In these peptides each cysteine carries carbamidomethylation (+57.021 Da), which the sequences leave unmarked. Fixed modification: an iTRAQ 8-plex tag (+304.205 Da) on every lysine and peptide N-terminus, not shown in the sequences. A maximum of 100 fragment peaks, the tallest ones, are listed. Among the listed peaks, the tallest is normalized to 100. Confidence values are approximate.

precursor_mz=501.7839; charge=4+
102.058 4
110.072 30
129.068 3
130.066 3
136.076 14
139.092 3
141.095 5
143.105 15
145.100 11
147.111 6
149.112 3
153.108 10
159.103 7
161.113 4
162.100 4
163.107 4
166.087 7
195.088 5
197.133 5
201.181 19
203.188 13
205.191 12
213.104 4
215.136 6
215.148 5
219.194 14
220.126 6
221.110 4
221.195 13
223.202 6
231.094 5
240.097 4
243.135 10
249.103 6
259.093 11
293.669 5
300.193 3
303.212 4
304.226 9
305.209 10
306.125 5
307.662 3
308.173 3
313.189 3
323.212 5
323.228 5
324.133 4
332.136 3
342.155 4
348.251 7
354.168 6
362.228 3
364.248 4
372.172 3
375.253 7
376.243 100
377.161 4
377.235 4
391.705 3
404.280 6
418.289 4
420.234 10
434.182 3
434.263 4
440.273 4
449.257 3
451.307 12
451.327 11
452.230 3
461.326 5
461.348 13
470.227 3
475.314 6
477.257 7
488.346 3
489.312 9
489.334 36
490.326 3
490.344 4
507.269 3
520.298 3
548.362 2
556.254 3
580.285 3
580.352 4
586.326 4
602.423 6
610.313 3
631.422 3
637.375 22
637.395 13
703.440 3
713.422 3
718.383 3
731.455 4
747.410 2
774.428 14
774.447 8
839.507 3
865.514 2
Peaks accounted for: 451.327 [y1 +K] | 580.352 [y2 +E] | 637.375 [y3 +G] | 774.447 [y4 +H] | 376.243 [b1 +A] | 489.334 [b2 +L] | 602.423 [b3 +L] | 731.455 [b4 +E] | 507.269 [y6-H2O++] | 348.251 [a1] | 372.172 [internal LEE] | 110.072 [imm H] | 305.209 [tag ion]
Candidate peptides:
#1 ALLEEIEQHGEK [99%]
Formula: C74[13C]14H146N22[15N]2O28; Theoretical neutral mass: 2003.1149 Da; Precursor mass error: -4.2 ppm; Matched intensity: 33%; Bond coverage: 8 of 11; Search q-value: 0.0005; Protein match: Plectin (PYGM, A0ABI7VTX6); Position in protein: 1639-1650; Observed mass: 2003.106 Da; Stretches of unproven order: E5-Q8

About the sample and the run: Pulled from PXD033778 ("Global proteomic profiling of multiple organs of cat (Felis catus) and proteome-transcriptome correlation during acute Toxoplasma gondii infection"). The sample analysed here came from Felis catus. Experimental condition: time: 7 days post-infection. Digested with trypsin. Note that the instrument was TripleTOF 5600.